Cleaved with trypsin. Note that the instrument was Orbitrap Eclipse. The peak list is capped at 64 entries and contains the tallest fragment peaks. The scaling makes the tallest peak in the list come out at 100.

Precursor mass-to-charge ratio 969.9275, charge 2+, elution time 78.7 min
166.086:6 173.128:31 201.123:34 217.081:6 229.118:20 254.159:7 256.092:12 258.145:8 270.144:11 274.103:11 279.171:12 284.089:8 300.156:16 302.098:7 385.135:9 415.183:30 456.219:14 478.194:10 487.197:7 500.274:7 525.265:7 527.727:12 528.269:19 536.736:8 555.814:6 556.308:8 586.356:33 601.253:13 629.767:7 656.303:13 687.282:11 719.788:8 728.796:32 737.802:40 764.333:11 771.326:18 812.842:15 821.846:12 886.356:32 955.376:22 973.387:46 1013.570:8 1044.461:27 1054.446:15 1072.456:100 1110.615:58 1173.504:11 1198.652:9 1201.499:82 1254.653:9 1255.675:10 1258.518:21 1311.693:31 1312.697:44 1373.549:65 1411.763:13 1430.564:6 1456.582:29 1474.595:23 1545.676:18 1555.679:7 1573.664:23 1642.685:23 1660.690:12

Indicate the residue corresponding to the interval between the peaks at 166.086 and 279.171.
Measured gap 113.085 versus residue mass 113.084: a match to leucine or isoleucine (L/I).

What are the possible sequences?
RPSDAEDDSVEGDTVSLF 90%

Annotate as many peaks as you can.
166.086 -> y1, 173.128 -> int. TV-CO, 201.123 -> int. TV, 217.081 -> int. DT, 254.159 -> b2, 256.092 -> int. SDA-H2O, 274.103 -> int. SDA, 279.171 -> y2, 284.089 -> int. EGD-H2O, 302.098 -> int. EGD, 456.219 -> b4, 478.194 -> b9-H2O^2, 487.197 -> b9^2, 527.727 -> b10-H2O^2, 536.736 -> b10^2, 601.253 -> b11^2, 629.767 -> b12^2, 656.303 -> b6, 687.282 -> b13^2, 728.796 -> b14-H2O^2, 737.802 -> b14^2, 771.326 -> b7, 821.846 -> b16-H2O^2, 886.356 -> b8, 955.376 -> b9-H2O, 973.387 -> b9, 1044.461 -> a10, 1054.446 -> b10-H2O, 1072.456 -> b10, 1173.504 -> a11, 1201.499 -> b11, 1258.518 -> b12, 1373.549 -> b13, 1456.582 -> b14-H2O, 1474.595 -> b14, 1545.676 -> a15, 1573.664 -> b15, 1642.685 -> b16-H2O, 1660.690 -> b16
Probable second peptide in the scan: DLADLVGGSPPQTTPTIQK/2 at m/z 969.51, with 229.118 -> b2, 300.156 -> b3, 415.183 -> b4, 528.269 -> b5, 586.356 -> y5, 1013.570 -> y9, 1110.615 -> y10, 1311.693 -> y13